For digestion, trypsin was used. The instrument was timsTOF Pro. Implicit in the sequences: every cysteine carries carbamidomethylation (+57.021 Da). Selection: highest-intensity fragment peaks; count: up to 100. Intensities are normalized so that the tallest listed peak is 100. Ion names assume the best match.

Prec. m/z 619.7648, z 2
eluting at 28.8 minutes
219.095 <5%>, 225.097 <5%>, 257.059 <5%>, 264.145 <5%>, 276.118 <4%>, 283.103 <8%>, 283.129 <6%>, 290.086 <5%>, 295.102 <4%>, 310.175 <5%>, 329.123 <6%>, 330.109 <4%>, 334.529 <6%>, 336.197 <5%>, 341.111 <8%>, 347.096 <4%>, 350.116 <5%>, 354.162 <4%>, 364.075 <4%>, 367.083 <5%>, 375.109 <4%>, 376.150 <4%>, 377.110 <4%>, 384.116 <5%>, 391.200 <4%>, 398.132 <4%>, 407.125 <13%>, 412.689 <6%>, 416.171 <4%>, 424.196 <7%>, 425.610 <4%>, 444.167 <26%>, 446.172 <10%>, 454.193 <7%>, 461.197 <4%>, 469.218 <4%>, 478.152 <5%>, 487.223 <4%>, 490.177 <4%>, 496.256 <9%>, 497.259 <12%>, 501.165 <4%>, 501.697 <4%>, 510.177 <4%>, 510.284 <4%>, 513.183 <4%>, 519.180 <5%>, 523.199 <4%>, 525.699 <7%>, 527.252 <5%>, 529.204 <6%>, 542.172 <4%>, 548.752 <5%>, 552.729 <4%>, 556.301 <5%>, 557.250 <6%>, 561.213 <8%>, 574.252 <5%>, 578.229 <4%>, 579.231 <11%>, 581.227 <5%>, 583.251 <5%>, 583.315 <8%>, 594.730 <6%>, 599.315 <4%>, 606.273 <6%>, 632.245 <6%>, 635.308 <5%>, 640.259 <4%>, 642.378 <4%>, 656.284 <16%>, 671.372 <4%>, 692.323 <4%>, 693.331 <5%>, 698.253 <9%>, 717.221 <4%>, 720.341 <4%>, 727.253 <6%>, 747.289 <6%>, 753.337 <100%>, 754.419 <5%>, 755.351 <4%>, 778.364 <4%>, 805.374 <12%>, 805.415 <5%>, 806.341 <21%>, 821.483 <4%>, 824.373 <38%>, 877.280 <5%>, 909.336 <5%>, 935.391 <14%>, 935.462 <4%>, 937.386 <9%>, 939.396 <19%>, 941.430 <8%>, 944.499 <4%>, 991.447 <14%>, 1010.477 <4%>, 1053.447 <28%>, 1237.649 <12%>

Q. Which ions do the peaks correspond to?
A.
ion	m/z
y5	753.337
y6	824.373
y8	1053.447
int. PCW	444.167
y7	939.396
y4	656.284
y3	496.256
b3-17	283.103
y6^2+	412.689
y2	310.175
b6	583.251
b4-17	398.132
y7-18^2+	461.197
int. CWY	510.177

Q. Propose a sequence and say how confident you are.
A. GQNDAPCWYK - 0.99